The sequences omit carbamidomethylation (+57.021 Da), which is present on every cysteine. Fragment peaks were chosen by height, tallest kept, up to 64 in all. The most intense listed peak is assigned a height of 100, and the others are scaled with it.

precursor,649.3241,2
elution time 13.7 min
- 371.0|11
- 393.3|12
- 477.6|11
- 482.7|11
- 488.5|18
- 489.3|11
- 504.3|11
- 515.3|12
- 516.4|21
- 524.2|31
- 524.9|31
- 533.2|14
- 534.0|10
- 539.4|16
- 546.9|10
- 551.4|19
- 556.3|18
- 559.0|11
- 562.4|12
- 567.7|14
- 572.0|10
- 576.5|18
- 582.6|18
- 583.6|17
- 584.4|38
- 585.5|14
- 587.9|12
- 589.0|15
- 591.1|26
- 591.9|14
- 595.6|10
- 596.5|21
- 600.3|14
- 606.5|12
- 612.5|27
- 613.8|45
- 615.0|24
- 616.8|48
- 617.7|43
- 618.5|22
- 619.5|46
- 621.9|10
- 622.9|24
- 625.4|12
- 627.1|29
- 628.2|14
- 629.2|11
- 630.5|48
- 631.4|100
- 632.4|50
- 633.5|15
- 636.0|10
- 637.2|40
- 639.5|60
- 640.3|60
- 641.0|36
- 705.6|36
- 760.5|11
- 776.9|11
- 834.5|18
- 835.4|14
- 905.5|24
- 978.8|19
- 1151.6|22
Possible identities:
1. YSAAAEEVRSSK (prob. 0.99)
Modified residues: none | Monoisotopic mass: 1296.6310 Da | Mass error: +2.0 ppm | Matched intensity: 13% | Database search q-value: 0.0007 | Protein match: Uncharacterized protein YfjA (yfjA, O31558) | Position in protein: 13-24 | Species: Bacillus subtilis | Measured neutral mass: 1296.634 Da | Residues the ladder does not order: Y1-A4, V8-S11
Ions assigned:
* 640.3 = prec-H2O++
* 705.6 = y6
* 905.5 = y8
* 1151.6 = b11
* 834.5 = y7
* 576.5 = y5
* 393.3 = b4

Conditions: Sample species: Bacillus subtilis subsp. subtilis str. 168. Recorded for this sample: strain: 168 trp+; material: cells (intracellular proteins); extract: Lys-C digest; method: LTQ Orbitrap Elite, CID. Fragmentation | CID. The fragment scans are low resolution (about ±0.5 m/z).